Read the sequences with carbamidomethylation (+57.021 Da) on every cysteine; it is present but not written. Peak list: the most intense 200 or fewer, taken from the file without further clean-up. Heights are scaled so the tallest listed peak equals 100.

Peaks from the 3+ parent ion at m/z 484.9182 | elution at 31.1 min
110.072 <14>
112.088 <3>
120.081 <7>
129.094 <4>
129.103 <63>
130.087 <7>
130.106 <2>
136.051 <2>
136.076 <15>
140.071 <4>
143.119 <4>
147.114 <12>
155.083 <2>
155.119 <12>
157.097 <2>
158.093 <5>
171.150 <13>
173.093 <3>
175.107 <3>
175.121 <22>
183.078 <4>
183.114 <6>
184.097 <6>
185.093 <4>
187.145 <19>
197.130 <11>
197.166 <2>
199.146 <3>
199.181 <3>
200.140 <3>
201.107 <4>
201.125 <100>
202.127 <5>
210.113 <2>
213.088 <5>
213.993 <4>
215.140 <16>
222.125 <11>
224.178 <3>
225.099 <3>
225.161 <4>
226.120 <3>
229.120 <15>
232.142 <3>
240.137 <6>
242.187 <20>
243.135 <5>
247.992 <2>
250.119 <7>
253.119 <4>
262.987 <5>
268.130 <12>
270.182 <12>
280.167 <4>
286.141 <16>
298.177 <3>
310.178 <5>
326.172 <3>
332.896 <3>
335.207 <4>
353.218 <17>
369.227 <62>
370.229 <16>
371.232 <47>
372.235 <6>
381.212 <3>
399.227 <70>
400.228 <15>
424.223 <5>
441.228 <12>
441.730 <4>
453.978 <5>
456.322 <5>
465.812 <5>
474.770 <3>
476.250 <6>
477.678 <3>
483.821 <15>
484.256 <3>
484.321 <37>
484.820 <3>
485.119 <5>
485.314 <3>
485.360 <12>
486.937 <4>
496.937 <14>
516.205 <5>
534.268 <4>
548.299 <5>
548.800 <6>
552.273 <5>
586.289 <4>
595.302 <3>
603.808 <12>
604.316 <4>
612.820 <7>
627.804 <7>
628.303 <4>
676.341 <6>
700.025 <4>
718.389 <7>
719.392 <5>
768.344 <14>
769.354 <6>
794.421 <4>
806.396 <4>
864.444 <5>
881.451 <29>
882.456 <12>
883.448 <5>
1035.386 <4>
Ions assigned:
129.103: y1-H2O
130.087: y1-NH3
130.106: y1-H2O iso1
136.076: imm Y
147.114: y1
201.125: a2
202.127: a2 iso1
229.120: b2
268.130: y4-NH3++
310.178: y2
424.223: y3
441.228: y7++
441.730: y7++ iso1
534.268: y4-H2O
548.299: y9++
548.800: y9++ iso1
603.808: y10-H2O++
612.820: y10++
794.421: y6
881.451: y7
882.456: y7 iso1
883.448: b8-H2O
Putative peptide: N[Deamidated]LETISNKQNYK
ID confidence: near certain
Monoisotopic mass: 1451.7256 Da
Backbone bonds with an ion: 7 of 11
Protein: dTDP-D-glucose 4,6-dehydratase (TGDS, O95455)
Protein positions: 60-71
Organism: Homo sapiens
Residues whose order the peaks leave open: N1-L2, T4-I5, N7-Q9

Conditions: The sample under study is from Homo sapiens. Proteolysis was carried out with trypsin. Fragmentation was carried out by HCD.